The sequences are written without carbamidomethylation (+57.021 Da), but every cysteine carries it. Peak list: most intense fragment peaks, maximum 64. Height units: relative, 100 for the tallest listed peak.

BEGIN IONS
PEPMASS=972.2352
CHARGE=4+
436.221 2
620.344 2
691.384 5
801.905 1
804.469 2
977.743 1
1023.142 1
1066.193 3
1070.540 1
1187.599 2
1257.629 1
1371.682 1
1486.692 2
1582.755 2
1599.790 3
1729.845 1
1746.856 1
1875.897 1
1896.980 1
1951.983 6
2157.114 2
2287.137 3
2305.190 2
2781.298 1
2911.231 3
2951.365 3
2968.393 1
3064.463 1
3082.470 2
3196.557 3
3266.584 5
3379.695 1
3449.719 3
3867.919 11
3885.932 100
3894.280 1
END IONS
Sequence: YGVKPHDIFEANDLFENTN[-17.0265]HTQVQSTLLALASMAK
Match confidence: outside chance
Other possibilities: YGVKPHDIFEANDLFENTNHTQ[-17.0265]VQSTLLALASMAK (outside chance); YGVKPHDIFEANDLFEN[-17.0265]TNHTQVQSTLLALASMAK (outside chance); YGVKPHDIFEANDLFENTNHTQVQ[-17.0265]STLLALASMAK (outside chance)
Fragment matches under the best match: 436.221: y4, 620.344: y6, 691.384: y7, 804.469: y8, 1070.540: y20++, 1257.629: b11, 1371.682: b12, 1486.692: b13, 1582.755: b14-NH3, 1599.790: b14, 1729.845: b15-NH3, 1746.856: b15, 1875.897: b16, 1896.980: y18, 2287.137: y21, 2781.298: b24, 2951.365: b26-H2O, 3064.463: b27-H2O, 3082.470: b27, 3266.584: b29, 3379.695: b30, 3885.932: precursor

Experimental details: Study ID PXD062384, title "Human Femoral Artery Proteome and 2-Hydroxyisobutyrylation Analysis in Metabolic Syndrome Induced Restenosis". Species: Homo sapiens. Digestion protease: trypsin. Analysis was carried out on timsTOF Pro. Multiply charged fragments may be listed at their singly charged m/z, since the data were charge-deconvoluted.